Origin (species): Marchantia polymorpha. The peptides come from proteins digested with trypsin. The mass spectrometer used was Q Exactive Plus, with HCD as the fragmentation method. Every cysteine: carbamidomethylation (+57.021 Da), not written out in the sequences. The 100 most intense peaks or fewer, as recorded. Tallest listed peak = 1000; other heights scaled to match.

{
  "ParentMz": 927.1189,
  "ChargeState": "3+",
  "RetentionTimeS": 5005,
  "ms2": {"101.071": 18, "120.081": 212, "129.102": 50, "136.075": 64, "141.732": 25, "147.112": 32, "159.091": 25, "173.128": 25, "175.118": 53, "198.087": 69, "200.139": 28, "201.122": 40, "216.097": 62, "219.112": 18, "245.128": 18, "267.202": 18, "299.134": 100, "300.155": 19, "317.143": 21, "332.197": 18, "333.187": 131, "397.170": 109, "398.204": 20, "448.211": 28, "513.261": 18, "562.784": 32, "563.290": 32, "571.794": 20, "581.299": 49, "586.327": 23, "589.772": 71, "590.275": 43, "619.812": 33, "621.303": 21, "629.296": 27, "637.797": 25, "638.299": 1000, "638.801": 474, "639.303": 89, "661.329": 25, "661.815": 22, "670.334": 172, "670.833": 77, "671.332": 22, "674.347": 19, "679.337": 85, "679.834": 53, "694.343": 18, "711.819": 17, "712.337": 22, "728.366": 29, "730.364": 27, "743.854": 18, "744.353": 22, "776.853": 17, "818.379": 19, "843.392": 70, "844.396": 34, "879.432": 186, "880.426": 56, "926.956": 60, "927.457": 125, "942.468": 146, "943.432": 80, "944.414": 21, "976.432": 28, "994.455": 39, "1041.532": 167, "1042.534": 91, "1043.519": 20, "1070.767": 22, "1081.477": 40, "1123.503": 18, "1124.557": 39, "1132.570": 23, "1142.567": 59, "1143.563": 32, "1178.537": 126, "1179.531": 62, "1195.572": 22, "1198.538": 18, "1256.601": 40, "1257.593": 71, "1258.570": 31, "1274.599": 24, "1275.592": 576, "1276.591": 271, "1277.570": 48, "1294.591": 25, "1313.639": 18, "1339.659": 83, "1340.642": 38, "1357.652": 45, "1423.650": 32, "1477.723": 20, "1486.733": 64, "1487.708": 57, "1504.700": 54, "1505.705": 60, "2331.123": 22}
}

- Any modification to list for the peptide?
  Yes, it has deamidation on N18.

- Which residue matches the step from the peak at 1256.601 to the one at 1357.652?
  The gap equals 101.051 and corresponds to threonine (T), which has a residue mass of 101.048.

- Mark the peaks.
  175.118: y1, 333.187: y3, 448.211: y4, 694.343: y6, 879.432: y8, 994.455: y9, 1081.477: y10, 1178.537: y11, 589.772: y11++, 1275.592: y12, 638.299: y12++, 1340.642: y25++, 201.122: b2, 581.299: b6, 728.366: b7, 843.392: b8, 942.468: b9, 1041.532: b10, 1142.567: b11, 571.794: b11++, 1256.601: b12, 1357.652: b13, 679.337: b13++, 1274.599: b24++, 216.097: y4-NH3++, 976.432: y9-H2O, 1257.593: y12-H2O, 1258.570: y12-NH3, 629.296: y12-H2O++, 1505.705: y14-H2O, 1124.557: b11-H2O, 562.784: b11-H2O++, 619.812: b12-H2O++, 1339.659: b13-H2O, 670.334: b13-H2O++, 1486.733: b14-H2O, 1487.708: b14-NH3, 743.854: b14-H2O++, 744.353: b14-NH3++, 1294.591: b25-NH3++, 173.128: a2, 219.112: int AF, 245.128: int FP, 299.134: int TNT-H2O, 317.143: int TNT, 397.170: int PPSN[Deamidated], 101.071: imm. Q, 120.081: imm. F, 563.290: b11-H2O++ isotope, 590.275: y11++ isotope, 638.801: y12++ isotope, 639.303: y12++ 2nd isotope, 670.833: b13-H2O++ isotope, 671.332: b13-H2O++ 2nd isotope, 679.834: b13++ isotope, 844.396: b8 isotope, 1042.534: b10 isotope, 1143.563: b11 isotope, 1179.531: y11 isotope, 1276.591: y12 isotope

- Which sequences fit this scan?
  VTTAHAFDVVTNTFPPSN[Deamidated]GQFVDTGR, firm, 99%

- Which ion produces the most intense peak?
  m/z 638.299 is assigned as y12++, that is, the last 12 residues (PPSNGQFVDTGR), charge 2+.

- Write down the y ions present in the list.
  y1, y3, y4, y6, y8, y9, y10, y11, y12 and y25.